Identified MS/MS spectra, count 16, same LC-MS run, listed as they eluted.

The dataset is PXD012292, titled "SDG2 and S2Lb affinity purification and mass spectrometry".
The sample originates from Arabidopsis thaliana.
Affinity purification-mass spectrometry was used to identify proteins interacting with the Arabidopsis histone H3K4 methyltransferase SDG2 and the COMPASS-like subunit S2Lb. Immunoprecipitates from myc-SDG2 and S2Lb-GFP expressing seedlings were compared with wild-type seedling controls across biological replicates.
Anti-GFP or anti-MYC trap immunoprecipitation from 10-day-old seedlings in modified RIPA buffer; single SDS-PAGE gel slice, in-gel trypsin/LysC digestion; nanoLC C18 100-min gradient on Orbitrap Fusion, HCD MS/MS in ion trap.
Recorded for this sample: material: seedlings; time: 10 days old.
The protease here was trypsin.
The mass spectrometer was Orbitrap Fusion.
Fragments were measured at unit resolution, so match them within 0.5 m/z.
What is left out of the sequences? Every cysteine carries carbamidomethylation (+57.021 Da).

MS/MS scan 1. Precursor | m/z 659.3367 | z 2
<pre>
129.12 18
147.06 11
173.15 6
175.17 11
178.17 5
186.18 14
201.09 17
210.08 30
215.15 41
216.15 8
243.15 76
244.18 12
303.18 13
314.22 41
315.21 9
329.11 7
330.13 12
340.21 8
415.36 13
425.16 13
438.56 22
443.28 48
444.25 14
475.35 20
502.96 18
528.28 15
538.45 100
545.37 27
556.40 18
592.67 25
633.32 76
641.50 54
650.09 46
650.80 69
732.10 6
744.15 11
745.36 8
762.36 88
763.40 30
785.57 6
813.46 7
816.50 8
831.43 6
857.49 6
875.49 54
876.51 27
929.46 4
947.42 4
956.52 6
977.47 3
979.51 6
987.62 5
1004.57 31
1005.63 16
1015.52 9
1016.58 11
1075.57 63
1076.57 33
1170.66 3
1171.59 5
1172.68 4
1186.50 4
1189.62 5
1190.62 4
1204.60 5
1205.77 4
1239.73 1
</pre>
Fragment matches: y1 (147.06), y2 (303.18), y6 (633.32), y7 (762.36), y8 (875.49), y8++ (438.56), y9 (1004.57), y9++ (502.96), y10 (1075.57), y10++ (538.45), y11 (1204.60), b2 (243.15), b3 (314.22), b4 (443.28), b5 (556.40), b10 (1015.52), b11 (1171.59), y1-H2O (129.12), y8-H2O (857.49), y11-H2O (1186.50), b4-H2O (425.16), a2 (215.15), a5 (528.28), precursor-H2O++ (650.09), b4 13C (444.25), y7 13C (763.40), y8 13C (876.51), y9 13C (1005.63), y10 13C (1076.57), b11 13C (1172.68), y11 13C (1205.77)
Sequences that fit: {"LEAEIEGSGERK": "99%"}
Modified residues: none; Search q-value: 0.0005

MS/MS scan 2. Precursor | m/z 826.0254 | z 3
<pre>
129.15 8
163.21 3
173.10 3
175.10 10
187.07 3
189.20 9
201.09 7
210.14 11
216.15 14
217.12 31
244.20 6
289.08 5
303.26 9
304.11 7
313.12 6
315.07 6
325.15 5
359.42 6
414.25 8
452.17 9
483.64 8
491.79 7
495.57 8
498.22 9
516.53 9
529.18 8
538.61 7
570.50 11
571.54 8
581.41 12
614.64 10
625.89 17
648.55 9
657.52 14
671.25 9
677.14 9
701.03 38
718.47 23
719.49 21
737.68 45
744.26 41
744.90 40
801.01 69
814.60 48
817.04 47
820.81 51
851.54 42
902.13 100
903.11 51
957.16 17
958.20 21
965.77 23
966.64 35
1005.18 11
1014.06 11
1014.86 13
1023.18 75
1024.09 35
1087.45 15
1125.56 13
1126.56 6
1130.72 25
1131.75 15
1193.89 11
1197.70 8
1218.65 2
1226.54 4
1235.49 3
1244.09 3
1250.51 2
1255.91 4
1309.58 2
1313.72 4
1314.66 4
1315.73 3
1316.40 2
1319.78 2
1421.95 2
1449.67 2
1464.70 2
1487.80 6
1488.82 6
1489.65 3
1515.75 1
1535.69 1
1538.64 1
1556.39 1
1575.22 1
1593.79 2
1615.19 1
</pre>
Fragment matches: y1 (175.10), y2 (289.08), y3 (452.17), y4 (581.41), y5 (718.47), y9++ (570.50), y10 (1226.54), y11 (1313.72), y11++ (657.52), y12++ (701.03), y13 (1487.80), y13++ (744.26), y14++ (801.01), y15++ (851.54), y16++ (902.13), y17++ (965.77), y18++ (1023.18), y19++ (1087.45), y20++ (1130.72), b2 (217.12), b12 (1250.51), b12++ (625.89), b15 (1538.64), y11-H2O++ (648.55), y17-H2O++ (957.16), y18-H2O++ (1014.06), b4-H2O (414.25), b5-NH3 (529.18), a2 (189.20), y13 13C (1488.82)
Sequences that fit: {"TDSQNQTTLSSSSNSGYHEYNR": "99%"}
Modified residues: none; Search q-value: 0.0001; Protein match: RNA pseudouridine synthase 6, chloroplastic (At4g21770, Q9SVS0); Residues: 57-78

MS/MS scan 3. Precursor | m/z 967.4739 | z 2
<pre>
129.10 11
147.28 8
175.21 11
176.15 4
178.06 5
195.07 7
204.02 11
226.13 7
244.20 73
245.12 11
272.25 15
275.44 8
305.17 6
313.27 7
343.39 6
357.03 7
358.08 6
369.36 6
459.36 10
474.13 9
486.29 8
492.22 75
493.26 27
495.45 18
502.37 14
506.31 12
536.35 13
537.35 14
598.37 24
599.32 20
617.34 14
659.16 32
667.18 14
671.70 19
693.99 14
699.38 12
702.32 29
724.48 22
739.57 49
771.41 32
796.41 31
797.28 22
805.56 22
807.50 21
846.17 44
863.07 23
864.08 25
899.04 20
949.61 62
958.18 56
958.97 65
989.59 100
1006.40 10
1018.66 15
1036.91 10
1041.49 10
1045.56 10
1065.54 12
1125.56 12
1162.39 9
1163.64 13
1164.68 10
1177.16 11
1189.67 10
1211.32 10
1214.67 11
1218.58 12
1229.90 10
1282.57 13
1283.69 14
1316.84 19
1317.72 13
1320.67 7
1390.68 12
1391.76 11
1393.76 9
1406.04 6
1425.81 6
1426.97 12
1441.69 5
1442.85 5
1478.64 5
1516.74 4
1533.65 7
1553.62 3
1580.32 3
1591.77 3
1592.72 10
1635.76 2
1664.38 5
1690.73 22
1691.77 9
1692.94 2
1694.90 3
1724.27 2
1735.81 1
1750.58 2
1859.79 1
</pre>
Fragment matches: y1 (147.28), y2 (244.20), y3 (343.39), y7 (699.38), y15 (1425.81), b7 (667.18), b16 (1478.64), b17 (1591.77), b17++ (796.41), b18 (1690.73), b18++ (846.17), y1-H2O (129.10), y2-H2O (226.13), b5-NH3 (492.22), b11-H2O (1045.56), b13-NH3 (1218.58), b5-NH3 13C (493.26), b18 13C (1691.77)
Sequences that fit: {"DAQGHGTHTASTAAGDIVPK": "90%"}
Modified residues: none; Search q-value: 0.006

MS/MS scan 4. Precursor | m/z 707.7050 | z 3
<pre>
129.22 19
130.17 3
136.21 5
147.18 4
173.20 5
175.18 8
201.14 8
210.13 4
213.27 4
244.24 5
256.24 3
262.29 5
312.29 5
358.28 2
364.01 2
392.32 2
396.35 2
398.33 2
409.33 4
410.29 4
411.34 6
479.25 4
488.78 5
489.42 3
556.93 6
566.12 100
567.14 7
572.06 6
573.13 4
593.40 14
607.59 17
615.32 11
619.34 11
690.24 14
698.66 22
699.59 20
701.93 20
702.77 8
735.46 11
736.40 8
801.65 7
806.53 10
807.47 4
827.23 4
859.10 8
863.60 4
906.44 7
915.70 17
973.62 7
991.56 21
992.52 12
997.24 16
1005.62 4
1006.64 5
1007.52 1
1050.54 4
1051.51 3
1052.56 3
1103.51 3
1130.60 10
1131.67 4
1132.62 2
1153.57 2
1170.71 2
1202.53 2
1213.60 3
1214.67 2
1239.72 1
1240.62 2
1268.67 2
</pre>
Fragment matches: y1 (175.18), y5 (593.40), y9++ (488.78), y11 (1130.60), y11++ (566.12), y15++ (801.65), y16++ (859.10), y17++ (915.70), y18++ (997.24), b8 (991.56), y4-NH3 (479.25), b8-H2O (973.62), precursor-H2O+++ (701.93), imm(Y) (136.21), b8 13C (992.52), y11 13C (1131.67)
Sequences that fit: {"KYIDDLKDPGPTGKPYSAR": "90%"}
Modified residues: none; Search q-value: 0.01

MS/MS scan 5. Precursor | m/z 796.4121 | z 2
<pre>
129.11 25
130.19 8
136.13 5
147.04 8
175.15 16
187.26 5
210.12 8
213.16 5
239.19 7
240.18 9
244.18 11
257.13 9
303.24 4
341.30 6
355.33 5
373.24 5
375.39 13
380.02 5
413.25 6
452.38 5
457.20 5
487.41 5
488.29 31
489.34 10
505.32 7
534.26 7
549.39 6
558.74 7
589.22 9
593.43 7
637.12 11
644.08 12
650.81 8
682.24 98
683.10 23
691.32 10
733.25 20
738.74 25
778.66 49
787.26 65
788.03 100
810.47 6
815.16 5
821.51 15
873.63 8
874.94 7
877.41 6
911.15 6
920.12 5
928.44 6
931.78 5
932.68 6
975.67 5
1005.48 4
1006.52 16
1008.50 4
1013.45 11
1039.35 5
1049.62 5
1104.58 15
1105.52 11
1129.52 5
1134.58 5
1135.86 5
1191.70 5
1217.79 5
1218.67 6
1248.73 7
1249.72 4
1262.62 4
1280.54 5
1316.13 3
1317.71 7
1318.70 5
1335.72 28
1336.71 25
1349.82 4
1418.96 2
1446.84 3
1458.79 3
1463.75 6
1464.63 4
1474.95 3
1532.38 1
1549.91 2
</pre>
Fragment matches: y1 (175.15), y3 (375.39), y4 (488.29), y7 (821.51), y9 (1006.52), y10 (1134.58), y11 (1191.70), y12 (1248.73), y13 (1335.72), y14 (1463.75), b2 (257.13), b11 (1104.58), y13-H2O (1317.71), b2-H2O (239.19), b2-NH3 (240.18), a4 (373.24), precursor-H2O++ (787.26), y4 13C (489.34), b11 13C (1105.52), y12 13C (1249.72), y13 13C (1336.71), y14 13C (1464.63)
Sequences that fit: {"KQSGGQGQFADITVR": "99%"}
Modified residues: none; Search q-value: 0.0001

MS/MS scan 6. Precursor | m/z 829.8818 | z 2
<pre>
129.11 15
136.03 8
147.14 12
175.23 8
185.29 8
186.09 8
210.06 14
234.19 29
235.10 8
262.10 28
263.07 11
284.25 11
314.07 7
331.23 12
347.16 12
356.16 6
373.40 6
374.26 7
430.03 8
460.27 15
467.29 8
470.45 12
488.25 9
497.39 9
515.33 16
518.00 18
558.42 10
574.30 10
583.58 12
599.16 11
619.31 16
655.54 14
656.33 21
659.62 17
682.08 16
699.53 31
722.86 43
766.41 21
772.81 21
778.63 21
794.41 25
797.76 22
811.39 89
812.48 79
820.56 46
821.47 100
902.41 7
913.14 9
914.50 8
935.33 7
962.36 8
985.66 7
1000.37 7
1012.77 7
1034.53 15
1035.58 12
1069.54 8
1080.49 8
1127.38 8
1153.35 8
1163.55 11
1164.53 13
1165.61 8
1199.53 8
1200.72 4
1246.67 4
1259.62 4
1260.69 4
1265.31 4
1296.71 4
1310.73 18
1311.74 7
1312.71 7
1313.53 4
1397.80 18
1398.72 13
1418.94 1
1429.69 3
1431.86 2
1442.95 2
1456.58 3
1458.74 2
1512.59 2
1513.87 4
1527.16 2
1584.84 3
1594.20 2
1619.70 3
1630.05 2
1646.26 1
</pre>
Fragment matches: y1 (147.14), y3 (347.16), y4 (460.27), y9 (1034.53), y9++ (518.00), y10 (1163.55), y11 (1310.73), y12 (1397.80), y12++ (699.53), y13++ (772.81), b2 (262.10), b7 (811.39), b10 (1199.53), b13 (1512.59), y1-H2O (129.11), y8-NH3 (902.41), b3-H2O (331.23), b7-NH3 (794.41), a2 (234.19), precursor-H2O++ (820.56), y9 13C (1035.58), b10 13C (1200.72), y11 13C (1311.74), y12 13C (1398.72)
Sequences that fit: {"NFSFEDANHHIAEK": "99%"}
Modified residues: none; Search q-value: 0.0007; Protein match: NADH dehydrogenase [ubiquinone] 1 alpha subcomplex subunit 9, mitochondrial (At2g20360, Q9SK66); Residues: 153-166

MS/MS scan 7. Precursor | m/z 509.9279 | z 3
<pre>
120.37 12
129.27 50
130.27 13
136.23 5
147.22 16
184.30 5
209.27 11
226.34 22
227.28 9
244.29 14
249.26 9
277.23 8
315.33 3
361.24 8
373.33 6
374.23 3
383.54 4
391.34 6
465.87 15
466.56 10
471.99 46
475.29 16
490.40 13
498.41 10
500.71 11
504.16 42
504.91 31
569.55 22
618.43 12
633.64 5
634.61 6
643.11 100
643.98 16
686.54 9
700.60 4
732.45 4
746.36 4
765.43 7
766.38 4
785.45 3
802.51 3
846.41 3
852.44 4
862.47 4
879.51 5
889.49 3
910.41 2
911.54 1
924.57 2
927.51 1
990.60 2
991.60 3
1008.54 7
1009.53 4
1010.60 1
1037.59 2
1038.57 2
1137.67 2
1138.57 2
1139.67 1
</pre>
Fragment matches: y1 (147.22), y3 (361.24), y4 (490.40), y5 (618.43), y6 (765.43), y6++ (383.54), y7 (879.51), y8 (1008.54), y8++ (504.91), y9 (1137.67), y9++ (569.55), y10++ (643.11), y11+++ (471.99), b2 (244.29), b3 (391.34), b7 (910.41), b8 (1038.57), y1-H2O (129.27), y8-NH3 (991.60), b6-NH3 (746.36), precursor-H2O+++ (504.16), y6 13C (766.38), b7 13C (911.54), y8 13C (1009.53)
Sequences that fit: {"DKFEENFKELTK": "99%"}
Modified residues: none; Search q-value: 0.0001

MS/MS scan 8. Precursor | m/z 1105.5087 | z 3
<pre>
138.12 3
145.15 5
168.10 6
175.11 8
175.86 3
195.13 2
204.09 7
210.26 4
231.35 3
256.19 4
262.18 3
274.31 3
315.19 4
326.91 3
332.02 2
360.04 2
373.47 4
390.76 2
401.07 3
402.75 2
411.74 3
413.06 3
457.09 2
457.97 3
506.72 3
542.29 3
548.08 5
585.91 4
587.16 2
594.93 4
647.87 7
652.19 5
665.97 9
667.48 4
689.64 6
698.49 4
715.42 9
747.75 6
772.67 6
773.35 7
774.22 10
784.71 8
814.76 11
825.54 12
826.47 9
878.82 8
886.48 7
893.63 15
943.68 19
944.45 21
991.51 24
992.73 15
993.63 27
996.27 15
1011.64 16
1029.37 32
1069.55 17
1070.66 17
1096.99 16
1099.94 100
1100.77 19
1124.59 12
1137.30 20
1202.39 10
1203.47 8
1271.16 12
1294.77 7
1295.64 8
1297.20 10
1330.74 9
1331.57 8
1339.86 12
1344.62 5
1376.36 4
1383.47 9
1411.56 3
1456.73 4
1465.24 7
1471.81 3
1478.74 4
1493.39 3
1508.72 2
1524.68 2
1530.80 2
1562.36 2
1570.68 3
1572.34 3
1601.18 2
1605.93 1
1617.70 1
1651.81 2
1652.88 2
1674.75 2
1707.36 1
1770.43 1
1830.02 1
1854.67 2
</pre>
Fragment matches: y1 (175.11), y2 (274.31), y9++ (506.72), y10 (1069.55), y11++ (585.91), y12 (1330.74), y12++ (665.97), y13++ (715.42), y23++ (1271.16), y24++ (1339.86), y25++ (1383.47), y27++ (1493.39), b7 (774.22), b9 (944.45), b12 (1294.77), b12++ (647.87), b14 (1478.74), b17++ (943.68), b22++ (1202.39), b27++ (1471.81), b29++ (1570.68), y2-H2O (256.19), y24+++ or y8-H2O (893.63), precursor-H2O+++ (1099.94), y12 13C (1331.57)
Sequences that fit: {"TEVGYSHGIVHNPSYEDVCTGTTGHNEVVR": "99%"}
Modified residues: only the fixed ones; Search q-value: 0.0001

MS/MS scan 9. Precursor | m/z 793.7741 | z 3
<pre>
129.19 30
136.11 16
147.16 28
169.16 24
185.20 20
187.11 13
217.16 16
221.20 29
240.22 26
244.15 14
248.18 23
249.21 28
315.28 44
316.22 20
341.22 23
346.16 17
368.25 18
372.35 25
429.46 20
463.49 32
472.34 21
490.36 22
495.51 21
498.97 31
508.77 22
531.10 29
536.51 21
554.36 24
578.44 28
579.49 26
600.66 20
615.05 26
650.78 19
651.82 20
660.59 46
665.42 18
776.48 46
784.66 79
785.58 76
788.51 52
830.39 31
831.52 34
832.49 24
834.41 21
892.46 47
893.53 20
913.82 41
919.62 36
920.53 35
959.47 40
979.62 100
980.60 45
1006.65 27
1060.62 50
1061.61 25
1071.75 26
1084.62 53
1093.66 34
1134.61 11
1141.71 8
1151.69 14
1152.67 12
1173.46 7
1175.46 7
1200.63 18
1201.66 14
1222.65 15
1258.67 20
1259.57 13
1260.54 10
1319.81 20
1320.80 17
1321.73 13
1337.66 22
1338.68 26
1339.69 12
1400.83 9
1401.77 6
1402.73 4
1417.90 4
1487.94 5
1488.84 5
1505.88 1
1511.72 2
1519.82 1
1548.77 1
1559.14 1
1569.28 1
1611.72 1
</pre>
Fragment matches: y1 (147.16), y3 (372.35), y10 (979.62), y10++ (490.36), y12 (1151.69), y13 (1222.65), y14 (1319.81), y14++ (660.59), y16 (1487.94), y20++ (913.82), y24++ (1084.62), b7 (554.36), b11 (892.46), b12++ (495.51), b13 (1060.62), b13++ (531.10), b15++ (615.05), b16++ (650.78), b17 (1400.83), b19++ (784.66), b22++ (919.62), y12-NH3 (1134.61), b11 13C (893.53), y10 13C (980.60), b13 13C (1061.61), y12 13C (1152.67), y14 13C (1320.80), b17 13C (1401.77), y16 13C (1488.84)
Sequences that fit: {"GPGGDVAPVAAPAPAATPAPTAAVPKK": "90%"}
Modified residues: none; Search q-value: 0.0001

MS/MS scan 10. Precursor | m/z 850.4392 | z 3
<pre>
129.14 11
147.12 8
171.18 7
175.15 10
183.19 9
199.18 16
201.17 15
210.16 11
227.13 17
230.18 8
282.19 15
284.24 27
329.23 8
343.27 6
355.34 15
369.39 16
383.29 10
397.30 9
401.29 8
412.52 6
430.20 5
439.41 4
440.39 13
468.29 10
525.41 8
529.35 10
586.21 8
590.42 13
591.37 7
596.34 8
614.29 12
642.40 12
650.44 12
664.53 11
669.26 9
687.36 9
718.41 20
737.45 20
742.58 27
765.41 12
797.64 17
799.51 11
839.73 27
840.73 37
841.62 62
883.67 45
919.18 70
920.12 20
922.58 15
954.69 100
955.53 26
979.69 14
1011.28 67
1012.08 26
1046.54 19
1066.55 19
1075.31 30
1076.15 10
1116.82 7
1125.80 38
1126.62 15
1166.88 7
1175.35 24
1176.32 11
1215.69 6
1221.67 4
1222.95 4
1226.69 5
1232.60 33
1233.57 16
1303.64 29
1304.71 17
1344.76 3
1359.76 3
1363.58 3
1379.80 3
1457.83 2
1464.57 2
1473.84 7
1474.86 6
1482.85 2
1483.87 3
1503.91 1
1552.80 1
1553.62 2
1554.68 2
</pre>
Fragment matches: y1 (147.12), y5 (650.44), y6 (765.41), y11 (1221.67), y13 (1379.80), y16++ (839.73), y17++ (883.67), y18++ (919.18), y19++ (954.69), y20++ (1011.28), y21++ (1075.31), y22++ (1125.80), y23++ (1175.35), b2 (201.17), b4 (401.29), b5 (529.35), b6 (642.40), b12++ (586.21), y1-H2O (129.14), b2-H2O (183.19), b3-H2O (282.19), b4-H2O or y6++ (383.29), b13++ or a6 (614.29)
Sequences that fit: {"VTVTQLAASGNQGTGSQIADISM[Oxidation]RK": "99%"}
Modified residues: oxidation on M23; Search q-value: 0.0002; Protein match: UBP1-associated protein 2C (UBA2C, Q9LKA4); Residues: 144-168

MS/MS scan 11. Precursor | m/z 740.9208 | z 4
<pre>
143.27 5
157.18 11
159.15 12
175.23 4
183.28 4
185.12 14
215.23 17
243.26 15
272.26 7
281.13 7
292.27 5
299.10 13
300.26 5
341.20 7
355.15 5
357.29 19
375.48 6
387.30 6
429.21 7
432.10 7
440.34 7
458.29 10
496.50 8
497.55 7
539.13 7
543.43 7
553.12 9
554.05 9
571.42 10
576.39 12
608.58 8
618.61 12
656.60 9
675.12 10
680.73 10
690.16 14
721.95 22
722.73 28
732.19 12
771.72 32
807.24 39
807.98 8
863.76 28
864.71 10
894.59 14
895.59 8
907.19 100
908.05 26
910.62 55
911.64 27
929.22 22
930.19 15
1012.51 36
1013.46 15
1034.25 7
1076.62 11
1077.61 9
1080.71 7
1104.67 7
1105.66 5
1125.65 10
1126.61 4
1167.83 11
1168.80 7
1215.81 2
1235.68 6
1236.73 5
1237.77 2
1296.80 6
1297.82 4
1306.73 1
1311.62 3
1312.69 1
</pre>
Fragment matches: y1 (175.23), y10 (1215.81), y10++ (608.58), y13++ (721.95), y14++ (771.72), y15++ (807.24), y16++ (863.76), y16+++ (576.39), y17++ (929.22), y19++ (1034.25), y25+++ (907.19), b2 (243.26), b5++ (299.10), b8 (894.59), b9++ (496.50), b10 (1104.67), b10++ (553.12), b11 (1235.68), b11++ (618.61), b12++ (675.12), y1-H2O (157.18), y11-H2O (1296.80), a2 (215.23), a10 (1076.62), b8 13C (895.59), b10 13C (1105.66), b11 13C (1236.73), y11-H2O 13C (1297.82)
Sequences that fit: {"LEPTRPSIPIMLAVGAVHQHLIQNGLR": "90%"}
Modified residues: none; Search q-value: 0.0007

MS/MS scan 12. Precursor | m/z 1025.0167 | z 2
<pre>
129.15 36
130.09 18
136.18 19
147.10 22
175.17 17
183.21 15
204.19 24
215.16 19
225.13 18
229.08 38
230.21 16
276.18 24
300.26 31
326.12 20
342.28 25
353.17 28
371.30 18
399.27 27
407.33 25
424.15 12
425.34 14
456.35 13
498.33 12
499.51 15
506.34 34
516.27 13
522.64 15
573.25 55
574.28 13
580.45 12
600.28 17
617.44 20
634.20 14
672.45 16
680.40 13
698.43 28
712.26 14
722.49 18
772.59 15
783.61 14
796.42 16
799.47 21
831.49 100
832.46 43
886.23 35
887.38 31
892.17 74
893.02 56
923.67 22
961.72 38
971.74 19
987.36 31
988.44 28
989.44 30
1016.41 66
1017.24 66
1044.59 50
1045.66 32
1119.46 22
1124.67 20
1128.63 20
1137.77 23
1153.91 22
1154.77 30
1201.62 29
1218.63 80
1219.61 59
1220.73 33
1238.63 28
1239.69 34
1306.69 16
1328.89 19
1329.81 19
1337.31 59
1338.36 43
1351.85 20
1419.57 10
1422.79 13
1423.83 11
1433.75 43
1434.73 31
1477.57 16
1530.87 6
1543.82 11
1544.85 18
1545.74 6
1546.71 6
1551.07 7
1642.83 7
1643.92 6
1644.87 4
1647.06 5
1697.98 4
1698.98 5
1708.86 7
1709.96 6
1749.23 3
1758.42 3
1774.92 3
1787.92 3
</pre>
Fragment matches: y1 (147.10), y2 (276.18), y3 (407.33), y4 (506.34), y7 (831.49), y9 (987.36), y10 (1124.67), y11 (1238.63), y12 (1351.85), y13 (1422.79), y13++ (712.26), y14 (1551.07), y15 (1697.98), b4 (499.51), b6 (698.43), b10 (1119.46), b11 (1218.63), b14 (1543.82), b14++ (772.59), b15 (1642.83), y1-H2O (129.15), b6-H2O (680.40), b9-H2O (1044.59), b11-NH3 (1201.62), precursor-H2O++ (1016.41), y7 13C (832.46), b9-H2O 13C (1045.66), b11 13C (1219.61), y13 13C (1423.83), b15 13C (1643.92), y15 13C (1698.98)
Sequences that fit: {"FGFFQAINHGVPLDVMEK": "99%"}
Modified residues: none; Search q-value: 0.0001

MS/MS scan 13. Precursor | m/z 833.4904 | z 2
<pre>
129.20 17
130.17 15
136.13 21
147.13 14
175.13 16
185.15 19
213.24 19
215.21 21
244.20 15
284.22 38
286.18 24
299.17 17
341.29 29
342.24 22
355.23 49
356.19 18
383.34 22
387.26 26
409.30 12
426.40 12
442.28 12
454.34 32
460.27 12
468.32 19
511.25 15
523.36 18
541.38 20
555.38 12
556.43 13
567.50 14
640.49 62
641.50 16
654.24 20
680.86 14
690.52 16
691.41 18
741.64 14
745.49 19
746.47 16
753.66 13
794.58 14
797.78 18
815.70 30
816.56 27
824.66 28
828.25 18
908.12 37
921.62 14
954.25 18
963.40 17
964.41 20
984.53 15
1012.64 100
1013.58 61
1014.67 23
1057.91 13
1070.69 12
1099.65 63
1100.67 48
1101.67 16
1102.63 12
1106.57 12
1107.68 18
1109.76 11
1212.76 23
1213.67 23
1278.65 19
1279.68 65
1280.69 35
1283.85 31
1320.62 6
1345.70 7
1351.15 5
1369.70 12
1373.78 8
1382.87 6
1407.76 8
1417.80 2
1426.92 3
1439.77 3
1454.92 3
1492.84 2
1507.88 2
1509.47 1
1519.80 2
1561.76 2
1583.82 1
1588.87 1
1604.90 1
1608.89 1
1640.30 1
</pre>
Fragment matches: y1 (175.13), y6 (745.49), y7 (816.56), y9 (1012.64), y10 (1099.65), y11 (1212.76), y12 (1283.85), y13 (1382.87), b2 (213.24), b3 (284.22), b4 (383.34), b5 (454.34), b6 (567.50), b10 (921.62), a2 (185.15), a5 (426.40), precursor-H2O++ (824.66), y9 13C (1013.58), y10 13C (1100.67)
Sequences that fit: {"VIAVALSPVAPCLSLR": "99%"}
Modified residues: only the fixed ones; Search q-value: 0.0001

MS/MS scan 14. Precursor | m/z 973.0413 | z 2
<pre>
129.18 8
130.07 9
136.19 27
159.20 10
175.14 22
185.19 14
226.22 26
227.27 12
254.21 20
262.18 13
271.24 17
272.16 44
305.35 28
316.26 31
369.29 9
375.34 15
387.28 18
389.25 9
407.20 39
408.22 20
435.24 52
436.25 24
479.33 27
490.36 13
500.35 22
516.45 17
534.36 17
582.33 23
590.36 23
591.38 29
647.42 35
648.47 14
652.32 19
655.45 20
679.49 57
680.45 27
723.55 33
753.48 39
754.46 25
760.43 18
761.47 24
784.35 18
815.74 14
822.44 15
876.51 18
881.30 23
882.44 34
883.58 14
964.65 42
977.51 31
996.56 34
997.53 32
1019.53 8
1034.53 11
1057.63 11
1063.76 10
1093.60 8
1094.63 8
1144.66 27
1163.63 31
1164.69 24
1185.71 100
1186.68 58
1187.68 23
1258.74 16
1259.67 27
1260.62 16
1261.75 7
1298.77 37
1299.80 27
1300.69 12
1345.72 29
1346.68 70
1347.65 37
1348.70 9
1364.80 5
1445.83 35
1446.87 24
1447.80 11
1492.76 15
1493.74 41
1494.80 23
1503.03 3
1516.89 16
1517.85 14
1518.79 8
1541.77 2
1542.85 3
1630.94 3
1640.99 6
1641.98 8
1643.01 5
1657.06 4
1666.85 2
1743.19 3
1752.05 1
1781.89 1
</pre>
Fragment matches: y3 (305.35), y6 (655.45), y8 (882.44), y11 (1185.71), y12 (1298.77), y13 (1445.83), y13++ (723.55), y14 (1516.89), y15++ (815.74), y16++ (881.30), b2 (185.19), b3 (316.26), b5 (500.35), b6 (647.42), b7 (760.43), b10 (1063.76), b14 (1541.77), b15 (1640.99), y1-H2O (129.18), y1-NH3 (130.07), y4-NH3 (387.28), y16-H2O (1743.19), b11-H2O (1144.66), b17-NH3 (1781.89), b6 13C (648.47), y8 13C (883.58), y11 13C (1186.68), y12 13C (1299.80), y13 13C (1446.87), y14 13C (1517.85)
Sequences that fit: {"LAMLAFLGFVVQHNVTGK": "99%"}
Modified residues: none; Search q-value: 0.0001

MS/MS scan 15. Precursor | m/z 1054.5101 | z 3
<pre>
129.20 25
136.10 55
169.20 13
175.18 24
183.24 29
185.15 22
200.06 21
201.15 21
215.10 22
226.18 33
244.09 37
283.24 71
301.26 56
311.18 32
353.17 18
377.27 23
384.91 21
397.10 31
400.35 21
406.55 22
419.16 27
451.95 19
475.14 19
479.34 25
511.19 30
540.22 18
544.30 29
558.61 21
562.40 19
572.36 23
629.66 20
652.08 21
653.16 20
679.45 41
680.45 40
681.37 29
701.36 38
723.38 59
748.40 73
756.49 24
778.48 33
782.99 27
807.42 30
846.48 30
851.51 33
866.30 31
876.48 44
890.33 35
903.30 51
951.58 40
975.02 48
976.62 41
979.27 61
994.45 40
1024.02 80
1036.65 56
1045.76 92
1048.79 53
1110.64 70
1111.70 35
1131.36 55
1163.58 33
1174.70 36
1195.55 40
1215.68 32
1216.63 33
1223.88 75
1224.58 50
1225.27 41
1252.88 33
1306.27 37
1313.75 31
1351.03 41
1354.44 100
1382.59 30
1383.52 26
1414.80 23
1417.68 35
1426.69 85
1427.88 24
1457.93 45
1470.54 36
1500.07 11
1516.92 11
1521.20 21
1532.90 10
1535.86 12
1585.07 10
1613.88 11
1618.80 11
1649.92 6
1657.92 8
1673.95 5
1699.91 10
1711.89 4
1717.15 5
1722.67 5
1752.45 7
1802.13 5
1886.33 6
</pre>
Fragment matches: y10 (1215.68), y11++ (701.36), y12 (1516.92), y13+++ (544.30), y14++ (851.51), y17++ (1024.02), y19++ (1131.36), y20++ (1195.55), y21++ (1223.88), y23++ (1354.44), y23+++ (903.30), y24++ (1382.59), y25++ (1426.69), y26++ (1500.07), b2 (311.18), y1-H2O (129.20), a2 (283.24), precursor-H2O+++ (1048.79), imm(Y) (136.10)
Sequences that fit: {"YFSGPYGEDVVFVANDWHTALLPCYLK": "99%"}
Modified residues: only the fixed ones; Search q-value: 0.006

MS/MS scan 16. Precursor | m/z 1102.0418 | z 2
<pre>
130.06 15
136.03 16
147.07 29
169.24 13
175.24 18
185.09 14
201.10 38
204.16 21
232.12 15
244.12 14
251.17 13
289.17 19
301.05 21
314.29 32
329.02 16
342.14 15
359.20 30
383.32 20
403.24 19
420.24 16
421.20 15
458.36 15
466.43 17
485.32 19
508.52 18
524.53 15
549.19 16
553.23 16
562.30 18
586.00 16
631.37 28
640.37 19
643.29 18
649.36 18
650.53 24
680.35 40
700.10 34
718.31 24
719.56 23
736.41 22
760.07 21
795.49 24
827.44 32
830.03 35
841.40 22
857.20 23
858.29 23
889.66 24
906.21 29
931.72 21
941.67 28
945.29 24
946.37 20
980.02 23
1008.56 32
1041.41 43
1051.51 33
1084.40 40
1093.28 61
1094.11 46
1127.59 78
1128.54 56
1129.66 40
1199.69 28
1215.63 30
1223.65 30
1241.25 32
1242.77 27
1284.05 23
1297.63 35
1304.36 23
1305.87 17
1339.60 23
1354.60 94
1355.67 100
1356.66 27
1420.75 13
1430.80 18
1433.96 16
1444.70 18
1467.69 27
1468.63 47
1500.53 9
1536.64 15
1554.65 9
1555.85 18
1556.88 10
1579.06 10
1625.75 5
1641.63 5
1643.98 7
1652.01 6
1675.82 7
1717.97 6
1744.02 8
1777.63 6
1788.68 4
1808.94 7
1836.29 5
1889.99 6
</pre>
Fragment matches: y1 (147.07), y3 (289.17), y4 (420.24), y6 (680.35), y7 (795.49), y10 (1127.59), y12 (1297.63), y13 (1354.60), y14 (1467.69), y15 (1554.65), y16 (1641.63), y18 (1889.99), b2 (201.10), b3 (314.29), b5 (562.30), b7 (736.41), y1-NH3 (130.06), y4-NH3 (403.24), b6-H2O (631.37), b7-H2O (718.31), b6 or y12++ (649.36), precursor-H2O++ (1093.28), y10 13C (1128.54)
Sequences that fit: {"AELFTSSIGGLSMNDFIMAAK": "99%"}
Modified residues: none; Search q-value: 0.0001